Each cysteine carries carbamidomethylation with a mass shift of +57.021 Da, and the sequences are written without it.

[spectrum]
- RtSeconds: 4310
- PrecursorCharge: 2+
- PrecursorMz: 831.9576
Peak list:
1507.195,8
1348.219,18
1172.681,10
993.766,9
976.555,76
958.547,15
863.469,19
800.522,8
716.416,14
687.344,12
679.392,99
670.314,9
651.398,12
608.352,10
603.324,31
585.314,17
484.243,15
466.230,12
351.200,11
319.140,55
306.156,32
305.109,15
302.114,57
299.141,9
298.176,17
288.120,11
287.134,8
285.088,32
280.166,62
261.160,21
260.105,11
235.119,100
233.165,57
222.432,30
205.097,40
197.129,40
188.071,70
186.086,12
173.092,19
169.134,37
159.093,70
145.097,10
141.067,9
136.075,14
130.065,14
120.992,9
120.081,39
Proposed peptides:
* FILPHAPSIPVTANW: high, 99%
Precursor mass error: +4.6 ppm; Intensity explained: 74%; Bonds covered: 8 of 14; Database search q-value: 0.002; Source protein: Acyl-protein thioesterase 1 (SMACR_05471, A0A8S8ZH91); Measured neutral mass: 1661.901 Da
Fragment ions: {"int(PH)": 235.119, "b6": 679.392, "b9": 976.555, "imm W": 159.093, "int(PSI-H2O)": 280.166, "y2-NH3": 302.114, "a2": 233.165, "y2": 319.140, "int(PV)": 197.129, "y1": 205.097, "imm F": 120.081, "int(PV-CO)": 169.134, "int(PHA)": 306.156, "int(PHAPSI)": 603.324, "b2": 261.160, "b8": 863.469, "int(TA)": 173.092, "int(PSI)": 298.176, "b9-H2O": 958.547, "int(AN)": 186.086, "y6": 687.344, "a6": 651.398, "b11": 1172.681, "b5": 608.352, "int(TA-CO)": 145.097, "y6-NH3": 670.314, "int(TAN)": 287.134}

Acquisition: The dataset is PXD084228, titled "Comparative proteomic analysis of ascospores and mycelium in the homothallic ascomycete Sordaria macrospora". This sample is of Sordaria macrospora origin. Conditions of this sample: genotype: wild type; medium: SWG medium. Protein cleavage by trypsin. Data were collected with HCD fragmentation on Q Exactive HF.